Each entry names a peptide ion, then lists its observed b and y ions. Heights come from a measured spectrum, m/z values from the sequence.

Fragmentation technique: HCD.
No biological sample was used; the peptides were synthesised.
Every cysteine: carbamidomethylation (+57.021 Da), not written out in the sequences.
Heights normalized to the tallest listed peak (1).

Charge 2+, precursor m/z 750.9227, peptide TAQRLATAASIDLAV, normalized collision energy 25
118.086:0.01 [y1]
173.092:0.02 [b2]
189.123:0.09 [y2]
301.151:0.01 [b3]
302.207:0.03 [y3]
407.233:0.02 [b8^2]
417.234:0.03 [y4]
442.751:0.07 [b9^2]
486.267:0.12 [b10^2]
530.318:0.01 [y5]
542.809:0.03 [b11^2]
570.336:0.03 [b5]
600.323:1.00 [b12^2]
617.350:0.02 [y6]
641.373:0.13 [b6]
656.865:0.25 [b13^2]
664.880:0.01 [y13^2]
688.388:0.01 [y7]
692.383:0.13 [b14^2]
742.421:0.09 [b7]
759.425:0.01 [y8]
813.458:0.13 [b8]
860.472:0.01 [y9]
884.495:0.23 [b9]
971.527:0.08 [b10]
1084.611:0.11 [b11]
1199.638:0.23 [b12]
1312.722:0.04 [b13]
1383.759:0.01 [b14]

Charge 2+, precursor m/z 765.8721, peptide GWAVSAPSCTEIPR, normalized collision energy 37
175.119:0.12 [y1]
244.108:0.57 [b2]
272.172:0.21 [y2]
315.145:0.40 [b3]
385.256:0.08 [y3]
414.214:0.02 [b4]
480.234:0.08 [y8^2]
514.298:0.02 [y4]
572.283:0.03 [b6]
615.346:0.04 [y5]
775.377:0.05 [y6]
862.409:0.08 [y7]
959.461:1.00 [y8]
1030.499:0.23 [y9]
1117.531:0.67 [y10]
1216.599:0.12 [y11]
1287.636:0.08 [y12]

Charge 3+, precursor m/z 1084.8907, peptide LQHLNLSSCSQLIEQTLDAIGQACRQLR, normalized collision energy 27
175.119:0.07 [y1]
242.150:0.17 [b2]
379.209:0.61 [b3]
492.293:0.40 [b4]
494.759:0.04 [y8^2]
586.819:0.32 [y10^2]
606.336:0.22 [b5]
644.333:0.03 [y11^2]
719.420:0.41 [b6]
751.399:0.04 [y13^2]
806.452:0.13 [b7]
815.428:0.06 [y14^2]
879.949:0.13 [y15^2]
893.484:0.06 [b8]
936.491:0.06 [y16^2]
993.033:0.05 [y17^2]
1053.515:0.11 [b9]
1076.539:0.20 [b19^2]
1100.579:0.08 [y19^2]
1172.632:0.08 [y10]
1180.594:0.11 [y20^2]
1224.110:0.29 [y21^2]
1225.621:0.07 [b22^2]
1267.626:0.66 [y22^2]
1324.168:0.30 [y23^2]
1381.190:0.89 [y24^2]
1381.689:1.00 [b12]
1437.732:0.53 [y25^2]
1506.261:0.18 [y26^2]

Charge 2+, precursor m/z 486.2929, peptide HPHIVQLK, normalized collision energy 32
147.113:0.23 [y1]
235.119:1.00 [b2]
243.135:0.01 [b4^2]
260.197:0.12 [y2]
292.669:0.01 [b5^2]
356.698:0.11 [b6^2]
369.237:0.25 [y6^2]
372.178:0.03 [b3]
388.255:0.07 [y3]
413.240:0.03 [b7^2]
417.763:0.51 [y7^2]
485.262:0.03 [b4]
487.324:0.18 [y4]
584.330:0.05 [b5]
600.408:0.23 [y5]
712.389:0.08 [b6]
737.467:0.33 [y6]
825.473:0.04 [b7]
834.520:0.28 [y7]

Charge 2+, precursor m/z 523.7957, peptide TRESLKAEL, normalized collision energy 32
132.102:0.20 [y1]
258.156:0.03 [b2]
261.145:0.10 [y2]
332.182:0.07 [y3]
358.208:0.04 [b6^2]
387.199:0.09 [b3]
393.727:0.68 [b7^2]
458.248:0.95 [b8^2]
460.277:0.07 [y4]
474.231:0.13 [b4]
587.315:0.79 [b5]
715.410:1.00 [b6]
786.447:0.43 [b7]
789.435:0.05 [y7]
915.489:0.09 [b8]

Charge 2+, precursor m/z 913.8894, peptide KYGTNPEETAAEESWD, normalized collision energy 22
320.124:1.00 [y2]
407.156:0.64 [y3]
564.278:0.38 [b5]
665.241:0.34 [y5]
710.815:0.44 [b13^2]
754.331:0.66 [b14^2]
847.371:0.49 [b15^2]
908.363:0.35 [y8]
919.416:0.59 [b8]
1091.500:0.39 [b10]
1162.537:0.57 [b11]
1291.580:0.40 [b12]
1420.623:0.54 [b13]
1507.655:0.70 [b14]

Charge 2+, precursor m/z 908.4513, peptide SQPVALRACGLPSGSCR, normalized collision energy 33
175.119:0.59 [y1]
216.098:0.92 [b2]
313.151:0.09 [b3]
412.219:0.10 [b4]
479.203:0.13 [y4]
483.256:0.10 [b5]
566.235:0.06 [y5]
663.288:1.00 [y6]
667.327:0.09 [y12^2]
702.845:0.25 [y13^2]
752.441:0.38 [b7]
800.906:0.71 [y15^2]
833.393:0.40 [y8]
983.509:0.08 [b9]
993.424:0.41 [y9]
1064.461:0.96 [y10]
1153.615:0.77 [b11]
1394.721:0.08 [b14]
1481.753:0.09 [b15]
1641.784:0.09 [b16]

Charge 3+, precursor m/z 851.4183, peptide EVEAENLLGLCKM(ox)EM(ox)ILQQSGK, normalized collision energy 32
147.113:0.51 [y1]
204.134:0.44 [y2]
229.118:0.99 [b2]
291.166:0.60 [y3]
358.161:0.44 [b3]
419.225:0.64 [y4]
547.283:0.79 [y5]
660.367:0.83 [y6]
773.452:0.40 [y7]
827.902:0.85 [y14^2]
884.444:1.00 [y15^2]
920.487:0.28 [y8]
1003.486:0.28 [b17^2]
1162.568:0.36 [y20^2]

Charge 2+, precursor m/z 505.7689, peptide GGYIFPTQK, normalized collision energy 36
115.050:0.02 [b2]
147.113:0.07 [y1]
237.140:0.01 [y4^2]
275.171:0.22 [y2]
278.114:0.48 [b3]
376.219:0.26 [y3]
391.198:0.02 [b4]
473.272:1.00 [y4]
620.340:0.80 [y5]
733.424:0.18 [y6]

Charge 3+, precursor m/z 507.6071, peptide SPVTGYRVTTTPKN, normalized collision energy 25
133.061:0.11 [y1]
185.092:0.27 [b2]
261.156:0.01 [y2]
284.160:0.15 [b3]
358.208:0.11 [y3]
381.201:0.02 [b7^2]
385.208:0.09 [b4]
430.735:0.02 [b8^2]
442.230:0.01 [b5]
458.764:0.01 [y8^2]
459.256:0.02 [y4]
481.259:0.02 [b9^2]
531.783:0.01 [b10^2]
540.296:0.05 [y9^2]
560.304:0.05 [y5]
568.807:0.42 [y10^2]
582.306:0.02 [b11^2]
619.330:1.00 [y11^2]
630.833:0.01 [b12^2]
661.352:0.02 [y6]
668.865:0.69 [y12^2]
694.880:0.02 [b13^2]
717.391:0.06 [y13^2]
760.420:0.01 [y7]
761.394:0.01 [b7]
860.462:0.01 [b8]
961.510:0.01 [b9]
1062.558:0.01 [b10]
1163.605:0.02 [b11]

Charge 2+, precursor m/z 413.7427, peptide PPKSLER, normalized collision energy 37
175.119:0.85 [y1]
195.113:0.03 [b2]
304.162:0.06 [y2]
316.690:0.08 [y5^2]
365.216:0.30 [y6^2]
417.246:0.16 [y3]
504.278:0.82 [y4]
632.373:0.67 [y5]
729.425:1.00 [y6]

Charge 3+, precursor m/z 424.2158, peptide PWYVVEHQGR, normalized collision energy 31
175.119:0.35 [y1]
232.140:0.20 [y2]
249.133:0.35 [y4^2]
284.139:0.36 [b2]
313.654:0.14 [y5^2]
360.199:0.52 [y3]
363.188:0.39 [y6^2]
412.722:0.21 [y7^2]
447.203:0.17 [b3]
494.254:0.53 [y8^2]
497.258:0.52 [y4]
546.271:0.30 [b4]
587.294:0.41 [y9^2]
626.300:0.60 [y5]
725.369:1.00 [y6]
824.437:0.61 [y7]
987.501:0.19 [y8]

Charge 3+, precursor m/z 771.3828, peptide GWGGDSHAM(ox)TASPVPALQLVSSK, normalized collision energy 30
147.113:0.03 [y1]
234.145:0.03 [y2]
244.108:0.19 [b2]
321.177:0.09 [y3]
420.245:0.05 [y4]
471.785:0.51 [y9^2]
533.329:0.08 [y5]
544.217:0.02 [b11^2]
587.733:0.05 [b12^2]
636.259:0.08 [b13^2]
661.388:0.09 [y6]
685.793:0.03 [b14^2]
697.269:0.02 [b7]
768.306:0.04 [b8]
774.472:0.12 [y7]
845.509:0.10 [y8]
915.341:0.05 [b9]
942.562:1.00 [y9]
1016.389:0.03 [b10]
1035.020:0.08 [y21^2]
1041.630:0.04 [y10]
1087.426:0.07 [b11]
1138.683:0.16 [y11]
1174.458:0.15 [b12]
1225.715:0.08 [y12]
1370.579:0.09 [b14]

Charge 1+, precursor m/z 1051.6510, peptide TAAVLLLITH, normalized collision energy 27
156.077:0.27 [y1]
257.124:0.15 [y2]
343.198:0.18 [b4]
370.208:0.30 [y3]
456.282:0.45 [b5]
483.293:0.26 [y4]
569.366:1.00 [b6]
596.377:0.24 [y5]
682.450:0.99 [b7]
709.461:0.13 [y6]
795.534:0.32 [b8]
896.582:0.22 [b9]